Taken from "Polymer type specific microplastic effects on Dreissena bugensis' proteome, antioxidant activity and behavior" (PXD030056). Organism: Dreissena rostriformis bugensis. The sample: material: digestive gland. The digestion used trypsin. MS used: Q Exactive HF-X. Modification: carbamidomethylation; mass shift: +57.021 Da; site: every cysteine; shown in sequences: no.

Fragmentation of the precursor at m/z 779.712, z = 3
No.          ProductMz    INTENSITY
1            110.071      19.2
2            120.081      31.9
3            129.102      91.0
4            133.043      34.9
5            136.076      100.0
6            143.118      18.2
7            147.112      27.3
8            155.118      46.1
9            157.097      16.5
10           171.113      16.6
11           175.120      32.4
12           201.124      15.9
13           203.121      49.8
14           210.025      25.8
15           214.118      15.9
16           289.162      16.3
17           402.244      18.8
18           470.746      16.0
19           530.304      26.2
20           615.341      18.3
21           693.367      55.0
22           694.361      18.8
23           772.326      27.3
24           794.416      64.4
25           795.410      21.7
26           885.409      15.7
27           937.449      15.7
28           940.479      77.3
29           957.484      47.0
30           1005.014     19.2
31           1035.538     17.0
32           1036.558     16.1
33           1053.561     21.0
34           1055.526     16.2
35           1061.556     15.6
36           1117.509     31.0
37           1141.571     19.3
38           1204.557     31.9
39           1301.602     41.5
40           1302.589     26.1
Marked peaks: 133.043 immonium C(cam), 136.076 immonium Y, 175.120 y1, 289.162 y2, 402.244 y3, 530.304 y4, 693.367 y5, 794.416 y6, 957.484 y7, 1036.558 b9, 1117.509 y8, 1204.557 y9, 1301.602 y10
Call: MKVNVLYSTPSCYTYQLNR
Estimated confidence: near certain
Alternatives: none close
PTMs: only the fixed ones
Calculated mass: 2336.1293 Da
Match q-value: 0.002
Observed mass: 2336.114 Da
Order not fixed by the main ion series: M1-T9